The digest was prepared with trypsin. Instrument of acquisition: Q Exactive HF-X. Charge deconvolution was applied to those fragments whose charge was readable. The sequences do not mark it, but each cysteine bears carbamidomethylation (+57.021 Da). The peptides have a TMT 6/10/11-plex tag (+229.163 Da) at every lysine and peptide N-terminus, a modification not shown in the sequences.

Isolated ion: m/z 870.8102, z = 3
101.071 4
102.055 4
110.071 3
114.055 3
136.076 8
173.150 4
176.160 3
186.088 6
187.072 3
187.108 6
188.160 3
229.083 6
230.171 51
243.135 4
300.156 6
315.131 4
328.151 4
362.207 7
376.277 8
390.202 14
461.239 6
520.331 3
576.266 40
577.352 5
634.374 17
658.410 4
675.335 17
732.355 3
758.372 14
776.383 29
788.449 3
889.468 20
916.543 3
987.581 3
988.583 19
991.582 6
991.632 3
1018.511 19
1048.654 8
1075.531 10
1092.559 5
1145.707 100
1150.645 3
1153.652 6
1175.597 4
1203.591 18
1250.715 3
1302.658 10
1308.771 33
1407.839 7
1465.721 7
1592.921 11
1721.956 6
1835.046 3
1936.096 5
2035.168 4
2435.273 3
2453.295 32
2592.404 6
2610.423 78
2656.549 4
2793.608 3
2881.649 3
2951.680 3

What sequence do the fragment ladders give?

For the precursor at m/z 870.8102 in charge state 3+, the neutral mass is 2609.409 Da.

y-ion series, C-terminus onward, starting at 19.018 (water plus a proton):
y1 376.277: +357.259 = K(+229.16)
y3 520.331: +144.054 = a gap, perhaps G + S
y4 577.352: +57.021 = G
y5 634.374: +57.022 = G
y6 991.632: +357.258 = K(+229.16)
y7 1048.654: +57.022 = G
y8 1145.707: +97.053 = P
y9 1308.771: +163.064 = Y
y10 1407.839: +99.068 = V
y12 1592.921: +185.082 = a gap, perhaps A + N, or G + Q
y13 1721.956: +129.035 = E
y14 1835.046: +113.090 = L/I
y15 1936.096: +101.050 = T
y16 2035.168: +99.072 = V
The whole peptide (MH+) lies 575.25 above the last y ion, matching an unread stretch

In the b series, reading runs from the N-terminus and begins at a proton (1.007):
b1 390.202: +389.195 = C(+57.02) with the terminal +229.16
b2 461.239: +71.037 = A
b3 576.266: +115.027 = D
b4 675.335: +99.069 = V
b5 776.383: +101.048 = T
b6 889.468: +113.085 = L/I
b7 1018.511: +129.043 = E
b8 1075.531: +57.020 = G
b9 1203.591: +128.060 = Q
b10 1302.658: +99.067 = V
b11 1465.721: +163.063 = Y

These steps get as far as CADVTLEGQVYPGKGG[144.054 Da]K, leaving the gaps open. Read L as L or I.

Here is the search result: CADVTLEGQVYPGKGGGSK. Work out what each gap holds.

Gap 144.054 -> GS (144.053)
The whole peptide comes to 2609.409 Da, against 2609.409 measured.

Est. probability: 99%
Assignments: 101.07 (imm Q); 102.06 (imm E); 136.08 (imm Y); 186.09 (internal GQ); 187.07 (internal AD); 230.17 (intact tag); 243.14 (internal LE); 300.16 (internal LEG); 315.13 (internal EGQ); 362.21 (a1); 376.28 (y1); 390.20 (b1); 461.24 (b2); 520.33 (y3); 576.27 (b3); 577.35 (y4); 634.37 (y5); 675.34 (b4); 758.37 (b5-18); 776.38 (b5); 788.45 (y12-17^2); 889.47 (b6); 991.63 (y6); 1018.51 (b7); 1048.65 (y7); 1075.53 (b8); 1145.71 (y8); 1175.60 (a9); 1203.59 (b9); 1302.66 (b10); 1308.77 (y9); 1407.84 (y10); 1465.72 (b11); 1592.92 (y12); 1721.96 (y13); 1835.05 (y14); 1936.10 (y15); 2035.17 (y16); 2610.42 (prec)